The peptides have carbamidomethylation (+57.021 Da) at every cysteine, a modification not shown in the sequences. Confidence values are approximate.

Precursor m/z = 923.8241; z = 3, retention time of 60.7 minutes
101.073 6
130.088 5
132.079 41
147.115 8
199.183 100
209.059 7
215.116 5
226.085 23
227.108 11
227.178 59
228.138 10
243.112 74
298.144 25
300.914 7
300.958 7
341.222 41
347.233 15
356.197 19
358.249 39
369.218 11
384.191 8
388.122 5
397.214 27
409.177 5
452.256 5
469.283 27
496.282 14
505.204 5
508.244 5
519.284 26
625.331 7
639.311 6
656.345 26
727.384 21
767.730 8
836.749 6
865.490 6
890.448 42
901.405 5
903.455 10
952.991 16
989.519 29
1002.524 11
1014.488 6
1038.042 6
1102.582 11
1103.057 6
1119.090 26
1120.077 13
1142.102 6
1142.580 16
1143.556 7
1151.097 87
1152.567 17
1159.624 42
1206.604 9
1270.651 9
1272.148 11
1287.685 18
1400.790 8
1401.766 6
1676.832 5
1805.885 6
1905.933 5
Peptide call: IINQPEAVVEEM(+15.99)LQGLVYAHGDSIK - 99%
Formula: C122H197N31O40S; Calculated monoisotopic mass: 2768.4055 Da; Matched intensity: 74%; Bonds covered: 16 of 24; Protein: Dihydroxyacetone kinase subunit DhaK (dhaK, A0AAW9KC19); Position in protein: 4-28; Protein's organism: Carnobacterium maltaromaticum
Labelled peaks: imm(Q) (101.073); y_1-17 (130.088); y_1 (147.115); a_2 (199.183); internal-NQ-28 (215.116); b_2 (227.178); internal-IN (228.138); internal-NQ (243.112); internal-PEA (298.144); b_3 (341.222); y_3 (347.233); internal-INQ (356.197); internal-PEAV (397.214); b_4-17 (452.256); b_4 (469.283); internal-PEAVV (496.282); internal-VEEM(+15.99) (505.204); y_5 (519.284); internal-PEAVVE (625.331); y_6 (656.345); y_7 (727.384); b_8 (865.490); y_8 (890.448); y_16(2+) (903.455); y_17(2+) (952.991); y_9 (989.519); y_18(2+) (1002.524); y_19(2+) (1038.042); y_21-64(2+) (1119.090); y_21(2+) (1151.097); y_11 (1159.624); y_22-17(2+) (1206.604); y_12-17 (1270.651); y_23(2+) (1272.148); y_12 (1287.685); y_16 (1805.885)

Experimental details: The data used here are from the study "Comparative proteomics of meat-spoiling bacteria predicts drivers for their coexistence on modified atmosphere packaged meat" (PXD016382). Sample conditions: material: bacterial cells; medium: meat simulation medium; time: exponential growth phase. Protease used: trypsin. Fragmentation: HCD; instrument: Q Exactive HF-X.